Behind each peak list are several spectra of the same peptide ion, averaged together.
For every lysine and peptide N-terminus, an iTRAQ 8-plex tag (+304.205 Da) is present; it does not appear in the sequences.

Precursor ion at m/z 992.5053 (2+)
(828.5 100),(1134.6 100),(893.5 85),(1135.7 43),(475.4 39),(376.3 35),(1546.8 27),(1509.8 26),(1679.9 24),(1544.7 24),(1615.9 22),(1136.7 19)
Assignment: AVLM(+15.99)DLEPGTM(+15.99)DSIR
How sure: very low, 30%
Alternatives: AVLM(+15.99)DLEPGTM(+15.99)DSLR (very low, 30%)
These differ only by I and L, which have the same mass.
Explained peaks (top candidate): b1 = 376.3 | b2 = 475.4 | y10 = 1134.6 | y10 iso1 = 1135.7 | y13 = 1509.8 | b13-17 = 1679.9

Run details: The analysed material came from Arabidopsis thaliana. Note that fragmentation was by CID. The fragment scans are low resolution (about ±0.5 m/z).